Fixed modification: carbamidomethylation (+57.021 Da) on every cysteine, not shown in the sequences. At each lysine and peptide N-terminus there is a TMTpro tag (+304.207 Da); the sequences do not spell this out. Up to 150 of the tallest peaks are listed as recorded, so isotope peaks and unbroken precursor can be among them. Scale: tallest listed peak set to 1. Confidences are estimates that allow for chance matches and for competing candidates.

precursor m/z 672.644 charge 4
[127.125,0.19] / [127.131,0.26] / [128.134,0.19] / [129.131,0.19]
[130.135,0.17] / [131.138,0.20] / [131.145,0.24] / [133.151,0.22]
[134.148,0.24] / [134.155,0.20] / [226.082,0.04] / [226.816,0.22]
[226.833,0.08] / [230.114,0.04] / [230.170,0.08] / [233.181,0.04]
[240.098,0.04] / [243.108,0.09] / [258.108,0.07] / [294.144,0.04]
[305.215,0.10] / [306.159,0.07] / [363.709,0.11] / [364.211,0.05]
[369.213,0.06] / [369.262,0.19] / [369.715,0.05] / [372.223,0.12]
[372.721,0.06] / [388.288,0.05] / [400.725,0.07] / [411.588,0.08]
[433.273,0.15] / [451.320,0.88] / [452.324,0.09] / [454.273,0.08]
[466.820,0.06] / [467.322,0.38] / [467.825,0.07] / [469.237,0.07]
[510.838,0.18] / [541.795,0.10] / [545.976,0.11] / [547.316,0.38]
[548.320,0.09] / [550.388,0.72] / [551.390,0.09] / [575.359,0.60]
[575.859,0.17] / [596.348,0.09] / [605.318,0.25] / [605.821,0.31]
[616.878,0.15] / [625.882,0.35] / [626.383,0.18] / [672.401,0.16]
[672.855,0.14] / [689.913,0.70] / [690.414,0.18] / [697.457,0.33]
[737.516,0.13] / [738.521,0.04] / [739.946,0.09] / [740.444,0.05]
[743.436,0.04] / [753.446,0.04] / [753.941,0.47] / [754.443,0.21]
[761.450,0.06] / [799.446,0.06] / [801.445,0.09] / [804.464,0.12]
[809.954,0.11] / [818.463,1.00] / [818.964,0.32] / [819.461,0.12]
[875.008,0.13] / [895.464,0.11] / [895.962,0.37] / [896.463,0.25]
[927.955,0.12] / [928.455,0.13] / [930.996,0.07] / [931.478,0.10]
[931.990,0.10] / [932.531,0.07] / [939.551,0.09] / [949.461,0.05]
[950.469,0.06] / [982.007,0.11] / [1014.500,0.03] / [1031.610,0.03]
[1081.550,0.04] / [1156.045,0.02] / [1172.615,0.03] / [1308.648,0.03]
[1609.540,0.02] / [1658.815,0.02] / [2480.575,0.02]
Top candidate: KPVSETQQEINQFVK (99%)
Mods: only the fixed ones; Share of listed intensity explained: 65%; Protein match: Uncharacterized protein (Bd2910, Q6MJ73); Location: 9-23; Protein's organism: Bdellovibrio bacteriovorus; Measured neutral mass: 2686.547 Da
Identified fragments: 451.320 [y1] | 550.388 [y2] | 697.457 [y3] | 939.551 [y5] | 737.516 [b1] | 369.262 [b1^2] | 467.322 [b3^2] | 510.838 [b4^2] | 575.359 [b5^2] | 625.882 [b6^2] | 689.913 [b7^2] | 753.941 [b8^2] | 818.463 [b9^2] | 875.008 [b10^2] | 616.878 [b6-H2O^2] | 809.954 [b9-NH3^2] | 230.114 [int TQ] | 240.098 [int QE-H2O] | 243.108 [int NQ] | 258.108 [int QE] | 305.215 [intact tag] | 127.125 [tag reporter] | 127.131 [tag reporter] | 128.134 [tag reporter] | 129.131 [tag reporter] | 130.135 [tag reporter] | 131.138 [tag reporter] | 131.145 [tag reporter] | 133.151 [tag reporter] | 134.148 [tag reporter] | 134.155 [tag reporter] | 452.324 [y1 isotope] | 467.825 [b3^2 isotope] | 551.390 [y2 isotope] | 575.859 [b5^2 isotope] | 626.383 [b6^2 isotope] | 690.414 [b7^2 isotope] | 738.521 [b1 isotope] | 754.443 [b8^2 isotope] | 818.964 [b9^2 isotope] | 819.461 [b9^2 2nd isotope]

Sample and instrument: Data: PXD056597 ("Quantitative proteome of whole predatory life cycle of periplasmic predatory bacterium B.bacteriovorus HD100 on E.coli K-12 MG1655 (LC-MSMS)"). The analysed material came from Bdellovibrio bacteriovorus HD100. Sample conditions: strain: HD100 and K-12 MG1655; material: cell pellet; genotype: wild type; medium: Ca/HEPES buffer. The digest was prepared with trypsin. Data were collected on Orbitrap Fusion Lumos.